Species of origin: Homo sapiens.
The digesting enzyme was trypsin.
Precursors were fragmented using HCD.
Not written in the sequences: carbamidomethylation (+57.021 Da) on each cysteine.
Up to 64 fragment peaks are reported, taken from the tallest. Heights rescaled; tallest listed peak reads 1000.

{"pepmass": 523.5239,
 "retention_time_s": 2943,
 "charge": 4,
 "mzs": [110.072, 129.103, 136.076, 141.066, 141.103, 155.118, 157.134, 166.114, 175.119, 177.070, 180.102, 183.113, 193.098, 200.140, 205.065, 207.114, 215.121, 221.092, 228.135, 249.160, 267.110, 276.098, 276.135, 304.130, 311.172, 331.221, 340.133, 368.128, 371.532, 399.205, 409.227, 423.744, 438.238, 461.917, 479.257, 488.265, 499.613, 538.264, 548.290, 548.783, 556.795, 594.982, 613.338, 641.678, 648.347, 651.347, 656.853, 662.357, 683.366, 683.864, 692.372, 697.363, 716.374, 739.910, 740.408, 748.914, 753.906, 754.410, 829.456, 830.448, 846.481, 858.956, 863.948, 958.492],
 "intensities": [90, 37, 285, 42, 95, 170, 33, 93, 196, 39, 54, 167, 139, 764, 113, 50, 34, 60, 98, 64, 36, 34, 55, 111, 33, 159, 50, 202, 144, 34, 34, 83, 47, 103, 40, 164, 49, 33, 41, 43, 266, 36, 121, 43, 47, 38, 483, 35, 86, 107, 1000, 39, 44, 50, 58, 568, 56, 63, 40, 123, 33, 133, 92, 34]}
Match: NIM[Oxidation]GYIASLHELATTERR, probability 99%
Modifications: oxidation on M3; Calculated monoisotopic mass: 2090.0579 Da; Precursor error: +4.1 ppm; Intensity explained: 80%; Bond coverage: 13 of 17; Protein match: Alsin (ALS2, Q96Q42); Position in protein: 687-704; Order not shown by the fragments: N1-I2, L12-A13, T14-E16
Explained peaks:
imm. H	110.072
imm. Y	136.076
y(2)^2+	166.114
y(1)	175.119
internal M[Oxidation]G-CO	177.070
internal GY-CO	193.098
a(2)	200.140
internal M[Oxidation]G	205.065
internal GY	221.092
b(2)	228.135
internal HE	267.110
b(3)-CH4SO	311.172
y(2)	331.221
internal M[Oxidation]GY	368.128
y(9)^3+	371.532
y(10)^3+	409.227
y(7)^2+	423.744
y(11)^3+	438.238
y(12)^3+	461.917
y(8)-H2O^2+	479.257
y(8)^2+	488.265
y(13)^3+	499.613
y(9)^2+	556.795
y(10)^2+	613.338
y(11)^2+	656.853
y(5)	662.357
y(12)-H2O^2+	683.366
y(12)-NH3^2+	683.864
y(12)^2+	692.372
y(6)-NH3	716.374
y(13)-H2O^2+	739.910
y(13)-NH3^2+	740.408
y(13)^2+	748.914
y(7)-NH3	829.456
y(14)^2+	830.448
y(7)	846.481
y(15)^2+	858.956
y(8)-NH3	958.492